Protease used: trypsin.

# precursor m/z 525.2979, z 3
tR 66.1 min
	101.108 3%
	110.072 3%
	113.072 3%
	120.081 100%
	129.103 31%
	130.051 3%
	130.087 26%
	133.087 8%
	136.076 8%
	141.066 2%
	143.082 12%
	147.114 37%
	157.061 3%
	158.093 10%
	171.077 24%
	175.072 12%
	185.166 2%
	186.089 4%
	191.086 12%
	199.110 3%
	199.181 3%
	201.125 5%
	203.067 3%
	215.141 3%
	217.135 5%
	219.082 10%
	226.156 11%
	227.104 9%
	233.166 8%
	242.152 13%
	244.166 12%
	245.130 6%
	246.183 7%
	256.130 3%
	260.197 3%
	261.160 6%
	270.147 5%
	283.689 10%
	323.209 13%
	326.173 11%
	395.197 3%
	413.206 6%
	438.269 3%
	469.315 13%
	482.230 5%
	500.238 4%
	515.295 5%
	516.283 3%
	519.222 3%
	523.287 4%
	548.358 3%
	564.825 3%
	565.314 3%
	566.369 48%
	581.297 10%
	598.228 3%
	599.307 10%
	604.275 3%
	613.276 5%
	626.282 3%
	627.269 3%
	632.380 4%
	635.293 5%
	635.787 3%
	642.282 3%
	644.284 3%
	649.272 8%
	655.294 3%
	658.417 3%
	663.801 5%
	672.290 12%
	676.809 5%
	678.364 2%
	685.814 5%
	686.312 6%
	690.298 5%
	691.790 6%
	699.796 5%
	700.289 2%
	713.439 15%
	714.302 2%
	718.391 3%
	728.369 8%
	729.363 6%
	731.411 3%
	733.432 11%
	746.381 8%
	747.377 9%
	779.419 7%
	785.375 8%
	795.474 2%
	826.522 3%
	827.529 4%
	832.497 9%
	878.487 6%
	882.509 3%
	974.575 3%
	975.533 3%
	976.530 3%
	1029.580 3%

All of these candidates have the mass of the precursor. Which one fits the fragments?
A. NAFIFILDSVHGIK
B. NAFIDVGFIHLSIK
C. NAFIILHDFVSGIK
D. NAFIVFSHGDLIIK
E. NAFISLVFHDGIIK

Answer: D
Series b and y, matched ions: 4 for A, 4 for B, 4 for C, 10 for D and 4 for E.

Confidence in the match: confident, 99%
Identified fragments: 101.108 is K immonium; 110.072 is H immonium; 120.081 is F immonium; 129.103 is y_1-H2O; 130.087 is y_1-NH3; 147.114 is y_1; 158.093 is a_2; 186.089 is b_2; 260.197 is y_2; 515.295 is y_9++; 564.825 is y_10++; 658.417 is y_6; 779.419 is b_7; 795.474 is y_7; 882.509 is y_8; 1029.580 is y_9